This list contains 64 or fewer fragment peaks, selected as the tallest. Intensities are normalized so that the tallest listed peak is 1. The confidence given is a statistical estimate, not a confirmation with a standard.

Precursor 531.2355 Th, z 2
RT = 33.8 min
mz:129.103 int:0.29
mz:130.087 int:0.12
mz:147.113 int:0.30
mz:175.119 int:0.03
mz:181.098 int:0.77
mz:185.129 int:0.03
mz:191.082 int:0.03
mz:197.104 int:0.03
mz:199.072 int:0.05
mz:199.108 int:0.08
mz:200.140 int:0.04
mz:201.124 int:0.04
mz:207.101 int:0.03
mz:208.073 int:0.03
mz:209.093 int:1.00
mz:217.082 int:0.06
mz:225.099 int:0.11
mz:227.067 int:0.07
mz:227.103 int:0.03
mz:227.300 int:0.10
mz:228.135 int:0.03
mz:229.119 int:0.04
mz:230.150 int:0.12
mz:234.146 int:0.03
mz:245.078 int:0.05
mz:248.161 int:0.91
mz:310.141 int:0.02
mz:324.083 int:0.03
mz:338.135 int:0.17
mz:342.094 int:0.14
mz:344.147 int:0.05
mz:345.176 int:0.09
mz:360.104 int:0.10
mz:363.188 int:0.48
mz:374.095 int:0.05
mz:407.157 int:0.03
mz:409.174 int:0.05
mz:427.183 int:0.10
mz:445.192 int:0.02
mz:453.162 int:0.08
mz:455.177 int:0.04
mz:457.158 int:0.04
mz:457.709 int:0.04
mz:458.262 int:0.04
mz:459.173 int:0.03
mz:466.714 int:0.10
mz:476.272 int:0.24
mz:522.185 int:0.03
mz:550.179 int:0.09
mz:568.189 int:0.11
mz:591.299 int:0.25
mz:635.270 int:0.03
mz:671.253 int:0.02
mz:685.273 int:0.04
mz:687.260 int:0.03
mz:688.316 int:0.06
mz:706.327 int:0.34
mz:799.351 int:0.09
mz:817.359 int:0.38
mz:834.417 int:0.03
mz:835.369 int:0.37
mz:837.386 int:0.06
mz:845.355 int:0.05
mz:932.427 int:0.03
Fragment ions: 147.113 is y1 +K | 248.161 is y2 +T | 363.188 is y3 +D | 476.272 is y4 +I | 591.299 is y5 +D | 706.327 is y6 +D | 835.369 is y7 +E | 932.427 is y8 +P | 466.714 is y8++ | 227.103 is b2 +EP | 129.103 is y1-H2O | 130.087 is y1-NH3 | 230.150 is y2-H2O | 345.176 is y3-H2O | 458.262 is y4-H2O | 688.316 is y6-H2O | 817.359 is y7-H2O | 457.709 is y8-H2O++ | 209.093 is b2-H2O | 338.135 is b3-H2O | 453.162 is b4-H2O | 568.189 is b5-H2O | 199.108 is a2 | 199.072 is internal-DT-H2O | 201.124 is internal-DI-CO | 217.082 is internal-DT | 227.067 is internal-ED-H2O | 229.119 is internal-DI | 245.078 is internal-ED | 342.094 is internal-EDD-H2O | 344.147 is internal-DDI | 360.104 is internal-EDD | 445.192 is internal-DIDT | 457.158 is internal-PEDD | 459.173 is internal-DDID | 685.273 is internal-PEDDID
Match: EPEDDIDTK, 0.99
Modified residues: none; Chemical formula: C43H68N10O21; Theoretical neutral mass: 1060.4560 Da; Precursor mass error: +0.4 ppm; Intensity explained: 76%; Bond coverage: 8 of 8; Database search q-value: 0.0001; Measured neutral mass: 1060.456 Da; Order not shown by the fragments: none

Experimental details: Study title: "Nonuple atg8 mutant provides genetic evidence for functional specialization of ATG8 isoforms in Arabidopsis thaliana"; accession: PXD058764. This one is from Arabidopsis thaliana. Recorded for this sample: strain: Col-0; material: seedlings, 7-day-old; extract: streptavidin pull-down of biotinylated proteins, on-bead trypsin digest. Protein cleavage by trypsin. Mass spectrometer Orbitrap Exploris 480, fragmentation HCD.